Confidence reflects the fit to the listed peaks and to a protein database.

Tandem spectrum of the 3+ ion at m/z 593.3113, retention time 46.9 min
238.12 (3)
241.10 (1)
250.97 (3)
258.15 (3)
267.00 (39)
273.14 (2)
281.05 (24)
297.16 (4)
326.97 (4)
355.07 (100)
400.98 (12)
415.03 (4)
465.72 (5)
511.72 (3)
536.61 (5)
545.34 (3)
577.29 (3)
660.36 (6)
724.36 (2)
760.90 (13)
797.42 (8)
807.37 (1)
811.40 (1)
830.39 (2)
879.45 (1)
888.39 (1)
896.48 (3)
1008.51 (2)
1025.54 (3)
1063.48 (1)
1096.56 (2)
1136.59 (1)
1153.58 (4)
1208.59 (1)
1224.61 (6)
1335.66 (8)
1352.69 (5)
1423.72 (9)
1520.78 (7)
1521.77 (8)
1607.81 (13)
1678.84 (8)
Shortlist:
- VASPAQAQEVHDELRK, probability 0.99
Modifications: none
Elemental formula: C75H124N24O26
Bonds covered: 12 of 15
Protein match: Triosephosphate isomerase, cytosolic (CTIMC, P48491)
Protein's organism: Arabidopsis thaliana
Precursor neutral mass: 1776.912 Da
Order not fixed by the main ion series: E13-K16
Fragment annotation: {"760.90": "y13++", "1607.81": "y14+", "1423.72": "y12+", "1335.66": "y11-NH3+", "1678.84": "y15+", "797.42": "y6+", "1521.77": "y13+ 13C", "1520.78": "y13+", "660.36": "y5+", "1224.61": "y10+", "1352.69": "y11+", "536.61": "y14+++", "1153.58": "y9+", "297.16": "internal PAQ", "1025.54": "y8+", "577.29": "y9++", "545.34": "y4+", "896.48": "y7+", "258.15": "b3+", "1008.51": "y8-NH3+", "879.45": "y7-NH3+", "1136.59": "y9-NH3+"}

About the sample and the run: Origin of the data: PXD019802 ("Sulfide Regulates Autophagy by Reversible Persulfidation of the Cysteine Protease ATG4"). Organism: Arabidopsis thaliana. Sample conditions: genotype: wild type; material: leaf; treatment: abscisic acid; time: 3 h; medium: soil; extract: persulfidated proteins (tag-switch, streptavidin enrichment). Protein cleavage by trypsin. Mass spectrometer used: TripleTOF 5600.